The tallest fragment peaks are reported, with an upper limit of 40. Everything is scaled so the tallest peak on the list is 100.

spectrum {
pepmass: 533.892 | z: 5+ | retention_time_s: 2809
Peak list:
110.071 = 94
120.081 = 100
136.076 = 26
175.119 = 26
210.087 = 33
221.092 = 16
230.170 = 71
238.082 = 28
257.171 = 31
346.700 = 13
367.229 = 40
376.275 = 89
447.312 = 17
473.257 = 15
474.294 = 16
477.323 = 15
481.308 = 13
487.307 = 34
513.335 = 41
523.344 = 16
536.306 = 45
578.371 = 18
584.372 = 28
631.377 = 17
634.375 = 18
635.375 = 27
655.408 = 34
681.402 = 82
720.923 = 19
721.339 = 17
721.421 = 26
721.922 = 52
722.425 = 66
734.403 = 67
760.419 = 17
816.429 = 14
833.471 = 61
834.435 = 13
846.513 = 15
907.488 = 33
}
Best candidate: [+229.1629]-GSLFAC[+57.0215]SVVHEGLHNHLTTK[+229.1629] 90%
PTMs: a TMT 6/10/11-plex tag on the N-terminus, carbamidomethylation on C6 and a TMT 6/10/11-plex tag on K20; Formula: C112[13C]8H191N31[15N]2O33S; Calculated monoisotopic mass: 2664.4212 Da; Explained intensity: 31%; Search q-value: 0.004; Order not shown by the fragments: G1-L3, A5-L17
Ion assignments: 110.071 [imm(H)] | 120.081 [imm(F)] | 230.170 [intact tag] | 376.275 [y1+] | 477.323 [y2+] | 487.307 [b3+] | 578.371 [y3+] | 634.375 [b4+]

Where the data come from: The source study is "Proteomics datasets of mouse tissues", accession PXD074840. Organism of origin: Mus musculus. Tissue-resolved proteome and N-glycoproteome atlas of adult male and female C57BL/6N mice across many tissues. Each tissue was analysed as a TMT 11-plex set of five males and five females plus a pooled reference. Sample details: strain: C57BL/6N; sex: male and female mixed in TMT set. Proteins were proteolysed with trypsin. Fragment spectra were generated by HCD and measured on Orbitrap Exploris 240.